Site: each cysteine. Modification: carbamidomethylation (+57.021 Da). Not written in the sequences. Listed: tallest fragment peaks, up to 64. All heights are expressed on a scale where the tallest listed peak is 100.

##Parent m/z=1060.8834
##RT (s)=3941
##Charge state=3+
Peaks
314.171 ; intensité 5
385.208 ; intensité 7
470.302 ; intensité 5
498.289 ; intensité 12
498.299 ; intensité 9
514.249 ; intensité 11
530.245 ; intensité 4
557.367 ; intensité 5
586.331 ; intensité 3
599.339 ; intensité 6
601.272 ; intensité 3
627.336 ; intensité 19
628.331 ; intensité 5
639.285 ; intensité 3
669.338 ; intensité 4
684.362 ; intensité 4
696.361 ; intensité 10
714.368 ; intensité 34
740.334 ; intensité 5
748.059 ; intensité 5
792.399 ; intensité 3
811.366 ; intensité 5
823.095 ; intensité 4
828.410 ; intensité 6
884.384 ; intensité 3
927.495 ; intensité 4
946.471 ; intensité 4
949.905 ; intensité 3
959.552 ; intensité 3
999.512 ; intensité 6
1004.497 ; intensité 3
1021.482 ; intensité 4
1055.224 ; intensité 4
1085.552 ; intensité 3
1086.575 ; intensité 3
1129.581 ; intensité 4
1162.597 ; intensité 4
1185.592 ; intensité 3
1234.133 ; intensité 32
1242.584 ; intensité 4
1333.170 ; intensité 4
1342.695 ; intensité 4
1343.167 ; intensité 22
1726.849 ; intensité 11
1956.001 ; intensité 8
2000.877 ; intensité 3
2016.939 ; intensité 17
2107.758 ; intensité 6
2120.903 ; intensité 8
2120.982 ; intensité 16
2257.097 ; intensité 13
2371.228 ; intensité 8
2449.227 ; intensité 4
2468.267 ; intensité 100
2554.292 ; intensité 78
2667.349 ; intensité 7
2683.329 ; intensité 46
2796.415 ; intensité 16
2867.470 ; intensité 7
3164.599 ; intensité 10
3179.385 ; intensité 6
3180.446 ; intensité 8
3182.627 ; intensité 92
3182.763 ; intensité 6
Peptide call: LAEALESPISDVDGMVIAAHSDTGMLPLLSK, good, 90%
Molecular formula: C138H230N34O47S2 | Calculated monoisotopic mass: 3179.6094 Da | Error: +6.0 ppm | Intensity explained: 41% | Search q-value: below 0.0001 | Protein match: Malate dehydrogenase (D1631_07460, A0A3M7LBH1) | Neutral mass: 3179.628 Da
Peak assignments: 557.367 y5, 959.552 y9, 1956.001 y19, 1085.552 y21^2+, 2257.097 y22, 1185.592 y23^2+, 1234.133 y24^2+, 2554.292 y25, 2683.329 y26, 2796.415 y27, 2867.470 y28, 314.171 b3, 385.208 b4, 498.289 b5, 627.336 b6, 714.368 b7, 2449.227 y24-H2O, 1333.170 y26-H2O^2+, 696.361 b7-H2O, 599.339 a6

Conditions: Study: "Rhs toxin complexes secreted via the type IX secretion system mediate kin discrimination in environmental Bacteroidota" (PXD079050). Sample: Chryseobacterium nematophagum. The sample: material: culture supernatant (secreted proteins); time: overnight culture; extract: TCA precipitation. Protein digestion was performed with trypsin. The peptides were measured on timsTOF HT.